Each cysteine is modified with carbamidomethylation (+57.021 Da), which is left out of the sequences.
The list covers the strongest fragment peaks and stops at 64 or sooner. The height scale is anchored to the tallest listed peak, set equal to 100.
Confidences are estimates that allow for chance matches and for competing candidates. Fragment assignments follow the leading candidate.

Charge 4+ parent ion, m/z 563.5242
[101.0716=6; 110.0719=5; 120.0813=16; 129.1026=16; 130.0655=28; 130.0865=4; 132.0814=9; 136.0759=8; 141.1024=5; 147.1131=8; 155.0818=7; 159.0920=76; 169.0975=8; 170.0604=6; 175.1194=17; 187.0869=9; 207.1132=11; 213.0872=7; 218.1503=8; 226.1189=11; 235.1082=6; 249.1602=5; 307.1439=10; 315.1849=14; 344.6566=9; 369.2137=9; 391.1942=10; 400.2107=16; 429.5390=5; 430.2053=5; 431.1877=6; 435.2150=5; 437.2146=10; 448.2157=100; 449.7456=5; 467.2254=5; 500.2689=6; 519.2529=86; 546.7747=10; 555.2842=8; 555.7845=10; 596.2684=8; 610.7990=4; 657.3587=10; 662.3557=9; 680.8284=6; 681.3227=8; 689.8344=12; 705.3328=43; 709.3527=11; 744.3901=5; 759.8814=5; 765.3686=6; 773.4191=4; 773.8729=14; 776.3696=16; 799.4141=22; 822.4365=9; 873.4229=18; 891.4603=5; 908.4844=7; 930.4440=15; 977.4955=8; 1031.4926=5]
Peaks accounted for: {"175.12": "y1 +R", "391.19": "y3 +SE", "448.22": "y4 +G", "519.25": "y5 +A", "705.33": "y6 +W", "776.37": "y7 +A", "873.42": "y8 +P", "437.21": "y8(2+)", "930.44": "y9 +G", "1031.49": "y10 +T", "129.10": "b2(2+) +KK", "657.36": "b6", "744.39": "b7 +S", "891.46": "b8 +F", "546.77": "b10(2+) +SN", "610.80": "b11(2+) +Q", "689.83": "b13(2+) +TG", "773.87": "b15(2+) +PA", "430.21": "y4-18", "431.19": "y4-17", "344.66": "y6-17(2+)", "681.32": "b13-17(2+)", "765.37": "b15-17(2+)", "141.10": "internal PA-28", "155.08": "internal GP", "169.10": "internal PA", "207.11": "internal SF-28", "226.12": "internal GPA", "235.11": "internal SF", "101.07": "immonium Q", "120.08": "immonium F", "159.09": "immonium W"}
Possible peptides:
* KKDDGISFSNQTGPAWAGSER (99%)
Modified residues: none
Elemental formula: C96H147N29O34
Theoretical neutral mass: 2250.0665 Da
Mass error: +0.5 ppm
Intensity explained: 67%
Cleavages seen: 14 of 20
Organism: Homo sapiens
Measured neutral mass: 2250.068 Da
Residues whose order the peaks leave open: D3-I6, S9-N10, S19-E20

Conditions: The sample was sourced from Homo sapiens. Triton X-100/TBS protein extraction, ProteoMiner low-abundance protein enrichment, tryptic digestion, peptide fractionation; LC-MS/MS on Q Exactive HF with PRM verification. The data were collected using HCD fragmentation.